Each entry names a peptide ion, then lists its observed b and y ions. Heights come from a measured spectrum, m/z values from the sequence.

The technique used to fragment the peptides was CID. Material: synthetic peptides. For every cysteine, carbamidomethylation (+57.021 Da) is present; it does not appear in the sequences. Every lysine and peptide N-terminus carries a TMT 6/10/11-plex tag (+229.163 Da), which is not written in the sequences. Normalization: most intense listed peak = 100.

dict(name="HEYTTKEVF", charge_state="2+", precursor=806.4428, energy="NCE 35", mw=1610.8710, peak_list={367.229: (14.0, "b1"), 496.272: (17.0, "b2"), 558.811: (3.0, "y7^2"), 609.848: (18.0, "b6^2"), 623.332: (4.0, "y8^2"), 659.335: (18.0, "b3"), 674.369: (100.0, "b7^2"), 723.903: (61.0, "b8^2"), 751.455: (7.0, "y4"), 760.383: (8.0, "b4"), 852.503: (10.0, "y5"), 861.430: (2.0, "b5"), 953.551: (14.0, "y6"), 1116.614: (28.0, "y7"), 1245.656: (21.0, "y8")})

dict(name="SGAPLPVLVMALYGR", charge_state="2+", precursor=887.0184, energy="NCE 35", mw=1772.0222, peak_list={317.202: (8.0, "b1"), 374.224: (20.0, "b2"), 395.204: (2.0, "y3"), 445.261: (49.0, "b3"), 508.288: (2.0, "y4"), 542.314: (7.0, "b4"), 559.823: (1.0, "y10^2"), 579.325: (7.0, "y5"), 655.398: (38.0, "b5"), 710.365: (9.0, "y6"), 728.921: (1.0, "y14^2"), 752.450: (3.0, "b6"), 809.434: (8.0, "y7"), 851.519: (16.0, "b7"), 922.518: (7.0, "y8"), 964.603: (10.0, "b8"), 1021.586: (3.0, "y9"), 1063.671: (10.0, "b9"), 1118.639: (55.0, "y10"), 1194.712: (7.0, "b10"), 1231.723: (5.0, "y11"), 1265.749: (6.0, "b11"), 1328.776: (100.0, "y12"), 1378.833: (5.0, "b12"), 1399.813: (7.0, "y13"), 1456.834: (15.0, "y14"), 1541.896: (1.0, "b13"), 1598.918: (5.0, "b14")})

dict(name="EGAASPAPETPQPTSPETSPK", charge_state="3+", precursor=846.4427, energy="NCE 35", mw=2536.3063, peak_list={331.208: (4.4, "y4^2"), 359.213: (4.4, "b1"), 376.276: (13.3, "y1"), 416.234: (1.1, "b2"), 444.255: (18.9, "y6^2"), 473.328: (45.6, "y2"), 487.271: (13.3, "b3"), 487.771: (6.7, "y7^2"), 558.308: (8.9, "b4"), 560.361: (18.9, "y3"), 586.822: (94.5, "y9^2"), 645.341: (16.7, "b5"), 650.851: (7.8, "y10^2"), 661.408: (11.1, "y4"), 699.377: (93.3, "y11^2"), 749.901: (38.9, "y12^2"), 790.451: (2.2, "y5"), 813.430: (100.0, "b7"), 814.422: (98.9, "y13^2"), 862.949: (25.6, "y14^2"), 887.504: (47.8, "y6"), 898.467: (7.8, "y15^2"), 946.994: (14.4, "y16^2"), 974.536: (15.6, "y7"), 990.510: (3.3, "y17^2"), 1026.028: (3.3, "y18^2"), 1039.526: (22.2, "b9"), 1075.583: (41.1, "y8"), 1090.058: (4.4, "y20^2"), 1140.573: (51.1, "b10"), 1172.636: (26.7, "y9"), 1300.695: (3.3, "y10"), 1365.685: (36.7, "b12"), 1397.747: (11.1, "y11"), 1462.738: (2.2, "b13"), 1563.785: (3.3, "b14"), 1650.817: (8.9, "b15")})

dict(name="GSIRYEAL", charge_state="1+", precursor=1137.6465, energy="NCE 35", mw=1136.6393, peak_list={374.224: (5.0, "b2"), 487.308: (10.0, "b3"), 643.409: (23.0, "b4"), 651.346: (6.0, "y5"), 764.430: (9.0, "y6"), 806.472: (13.0, "b5"), 851.462: (4.0, "y7"), 935.515: (100.0, "b6"), 1006.552: (37.0, "b7")})

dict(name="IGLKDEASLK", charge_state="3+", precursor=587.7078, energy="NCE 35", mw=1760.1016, peak_list={188.642: (1.4, "y1^2"), 343.254: (9.7, "b1"), 376.276: (12.5, "y1"), 400.276: (2.8, "b2"), 435.812: (8.3, "b4^2"), 489.360: (6.9, "y2"), 493.326: (100.0, "b5^2"), 513.360: (4.2, "b3"), 557.847: (37.5, "b6^2"), 576.392: (12.5, "y3"), 593.366: (2.8, "b7^2"), 624.882: (9.7, "y7^2"), 636.882: (13.9, "b8^2"), 647.429: (23.6, "y4"), 681.424: (5.6, "y8^2"), 693.424: (6.9, "b9^2"), 709.935: (65.3, "y9^2"), 776.472: (40.3, "y5"), 891.498: (5.6, "y6"), 985.645: (2.8, "b5")})

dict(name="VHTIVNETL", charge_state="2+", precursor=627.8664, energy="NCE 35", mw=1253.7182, peak_list={233.150: (3.0, "y2"), 329.239: (2.0, "b1"), 340.718: (4.0, "b4^2"), 362.192: (1.0, "y3"), 390.252: (7.0, "b5^2"), 447.274: (23.0, "b6^2"), 466.298: (5.0, "b2"), 476.235: (4.0, "y4"), 511.795: (100.0, "b7^2"), 562.319: (84.0, "b8^2"), 567.345: (6.0, "b3"), 575.304: (6.0, "y5"), 680.429: (27.0, "b4"), 688.388: (1.0, "y6"), 779.498: (41.0, "b5"), 789.435: (1.0, "y7"), 893.541: (9.0, "b6"), 926.494: (1.0, "y8"), 1022.583: (6.0, "b7")})

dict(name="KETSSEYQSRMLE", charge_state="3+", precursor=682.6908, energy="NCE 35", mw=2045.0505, peak_list={261.145: (2.7, "y2"), 294.218: (9.3, "b1^2"), 358.739: (30.7, "b2^2"), 392.185: (1.3, "y3"), 409.263: (20.0, "b3^2"), 452.779: (21.3, "b4^2"), 496.295: (22.7, "b5^2"), 528.245: (4.0, "y8^2"), 548.286: (22.7, "y4"), 560.816: (100.0, "b6^2"), 571.761: (5.3, "y9^2"), 587.428: (13.3, "b1"), 615.277: (1.3, "y10^2"), 635.318: (28.0, "y5"), 642.348: (41.3, "b7^2"), 665.801: (16.0, "y11^2"), 706.377: (68.0, "b8^2"), 716.471: (2.7, "b2"), 730.322: (2.7, "y12^2"), 749.893: (20.0, "b9^2"), 763.377: (13.3, "y6"), 817.518: (4.0, "b3"), 827.944: (9.3, "b10^2"), 893.464: (12.0, "b11^2"), 904.550: (2.7, "b4"), 926.440: (33.3, "y7"), 950.006: (10.7, "b12^2"), 991.582: (2.7, "b5"), 1055.483: (6.7, "y8"), 1120.625: (4.0, "b6"), 1142.515: (9.3, "y9"), 1229.547: (6.7, "y10"), 1283.688: (2.7, "b7"), 1330.594: (9.3, "y11"), 1459.637: (2.7, "y12")})

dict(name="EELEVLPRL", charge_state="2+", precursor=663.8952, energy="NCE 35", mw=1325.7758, peak_list={359.213: (22.0, "b1"), 385.256: (18.0, "y3"), 488.255: (40.0, "b2"), 498.340: (14.0, "y4"), 597.408: (90.0, "y5"), 598.348: (57.0, "b8^2"), 601.339: (21.0, "b3"), 726.451: (21.0, "y6"), 730.382: (100.0, "b4"), 829.450: (72.0, "b5"), 839.535: (49.0, "y7"), 942.535: (99.0, "b6"), 968.578: (30.0, "y8"), 1039.587: (4.0, "b7")})

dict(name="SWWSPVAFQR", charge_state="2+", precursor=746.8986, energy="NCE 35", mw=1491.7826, peak_list={303.178: (4.0, "y2"), 317.202: (45.0, "b1"), 450.246: (9.0, "y3"), 503.282: (58.0, "b2"), 521.283: (16.0, "y4"), 620.352: (5.0, "y5"), 689.361: (63.0, "b3"), 717.404: (85.0, "y6"), 776.393: (83.0, "b4"), 804.436: (100.0, "y7"), 873.446: (4.0, "b5"), 972.514: (55.0, "b6"), 990.516: (98.0, "y8"), 1043.551: (60.0, "b7"), 1176.595: (64.0, "y9"), 1190.620: (25.0, "b8"), 1318.678: (26.0, "b9")})

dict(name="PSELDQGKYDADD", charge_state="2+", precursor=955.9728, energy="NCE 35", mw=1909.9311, peak_list={414.255: (2.0, "b2"), 543.298: (8.0, "b3"), 656.382: (5.0, "b4"), 657.377: (13.0, "b8^2"), 738.909: (9.0, "b9^2"), 771.409: (53.0, "b5"), 796.422: (100.0, "b10^2"), 831.941: (8.0, "b11^2"), 889.454: (92.0, "b12^2"), 899.467: (6.0, "b6"), 1012.478: (5.0, "y7"), 1140.537: (15.0, "y8"), 1255.564: (6.0, "y9"), 1368.648: (8.0, "y10"), 1497.691: (2.0, "y11"), 1584.723: (1.0, "y12"), 1662.874: (3.0, "b11")})

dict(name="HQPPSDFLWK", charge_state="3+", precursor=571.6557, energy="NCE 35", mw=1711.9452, peak_list={248.147: (2.0, "b2^2"), 281.681: (6.0, "y2^2"), 296.674: (3.0, "b3^2"), 338.223: (4.0, "y3^2"), 367.229: (10.0, "b1"), 376.276: (56.0, "y1"), 388.716: (3.0, "b5^2"), 411.757: (1.0, "y4^2"), 446.230: (87.0, "b6^2"), 495.288: (45.0, "b2"), 519.764: (100.0, "b7^2"), 561.313: (5.0, "y7^2"), 576.306: (13.0, "b8^2"), 609.840: (46.0, "y8^2"), 669.346: (32.0, "b9^2"), 673.869: (1.0, "y9^2"), 675.439: (25.0, "y3"), 776.425: (1.0, "b5"), 822.508: (10.0, "y4"), 891.452: (7.0, "b6"), 937.534: (2.0, "y5"), 1038.521: (9.0, "b7"), 1121.619: (1.0, "y7"), 1151.605: (7.0, "b8")})

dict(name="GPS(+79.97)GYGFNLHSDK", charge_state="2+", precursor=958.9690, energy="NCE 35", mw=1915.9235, peak_list={287.192: (5.0, "b1"), 376.276: (100.0, "y1"), 384.244: (3.0, "b2"), 471.764: (3.0, "y6^2"), 491.303: (11.0, "y2"), 551.243: (7.0, "b3"), 578.335: (32.0, "y3"), 683.851: (4.0, "y10^2"), 715.394: (32.0, "y4"), 767.350: (23.0, "y11^2"), 771.328: (18.0, "b5"), 815.877: (2.0, "y12^2"), 828.478: (20.0, "y5"), 942.521: (16.0, "y6"), 975.417: (6.0, "b7"), 1089.589: (19.0, "y7"), 1146.610: (35.0, "y8"), 1202.544: (11.0, "b9"), 1309.674: (7.0, "y9"), 1339.603: (12.0, "b10"), 1366.695: (82.0, "y10"), 1426.635: (5.0, "b11"), 1533.694: (6.0, "y11"), 1541.662: (39.0, "b12"), 1630.746: (3.0, "y12")})

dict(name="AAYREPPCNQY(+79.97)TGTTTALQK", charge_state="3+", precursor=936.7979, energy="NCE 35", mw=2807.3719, peak_list={301.207: (6.0, "b1"), 344.731: (4.0, "y4^2"), 346.208: (6.0, "b4^2"), 372.244: (13.0, "b2"), 376.276: (74.0, "y1"), 395.255: (2.0, "y5^2"), 410.729: (5.0, "b5^2"), 445.779: (1.0, "y6^2"), 459.256: (4.0, "b6^2"), 504.334: (33.0, "y2"), 507.782: (4.0, "b7^2"), 535.308: (6.0, "b3"), 575.337: (4.0, "y9^2"), 587.797: (13.0, "b8^2"), 617.418: (31.0, "y3"), 644.819: (25.0, "b9^2"), 688.456: (32.0, "y4"), 691.409: (24.0, "b4"), 708.848: (35.0, "b10^2"), 760.882: (3.0, "y11^2"), 789.503: (28.0, "y5"), 817.903: (2.0, "y12^2"), 820.451: (90.0, "b5"), 830.363: (27.0, "b11^2"), 880.887: (19.0, "b12^2"), 890.551: (48.0, "y6"), 897.918: (80.0, "y13^2"), 917.504: (10.0, "b6"), 946.445: (7.0, "y14^2"), 959.921: (3.0, "b14^2"), 991.599: (11.0, "y7"), 994.971: (100.0, "y15^2"), 1010.445: (5.0, "b15^2"), 1014.557: (1.0, "b7"), 1048.620: (27.0, "y8"), 1059.492: (8.0, "y16^2"), 1060.969: (7.0, "b16^2"), 1096.488: (10.0, "b17^2"), 1137.543: (7.0, "y17^2"), 1149.668: (16.0, "y9"), 1153.030: (27.0, "b18^2"), 1174.588: (3.0, "b8"), 1217.059: (11.0, "b19^2"), 1219.075: (11.0, "y18^2"), 1254.593: (23.0, "y19^2"), 1288.631: (4.0, "b9"), 1392.697: (6.0, "y10"), 1416.689: (3.0, "b10"), 1634.799: (3.0, "y12"), 1760.766: (1.0, "b12"), 1988.935: (1.0, "y15")})

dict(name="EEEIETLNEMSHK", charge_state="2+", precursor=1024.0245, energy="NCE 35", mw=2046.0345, peak_list={359.213: (23.0, "b1"), 376.276: (48.0, "y1"), 487.750: (2.0, "y6^2"), 488.255: (45.0, "b2"), 513.335: (40.0, "y2"), 594.816: (1.0, "y8^2"), 600.367: (46.0, "y3"), 617.298: (100.0, "b3"), 659.337: (3.0, "y9^2"), 715.879: (3.0, "y10^2"), 730.382: (63.0, "b4"), 731.407: (69.0, "y4"), 780.400: (2.0, "y11^2"), 836.390: (6.0, "b12^2"), 844.922: (16.0, "y12^2"), 859.425: (99.0, "b5"), 860.450: (59.0, "y5"), 960.472: (52.0, "b6"), 974.493: (87.0, "y6"), 1073.556: (33.0, "b7"), 1087.577: (45.0, "y7"), 1187.599: (36.0, "b8"), 1188.624: (97.0, "y8"), 1316.642: (56.0, "b9"), 1317.667: (80.0, "y9"), 1430.751: (45.0, "y10"), 1447.682: (26.0, "b10"), 1534.714: (24.0, "b11"), 1559.794: (21.0, "y11"), 1671.773: (23.0, "b12"), 1688.836: (18.0, "y12")})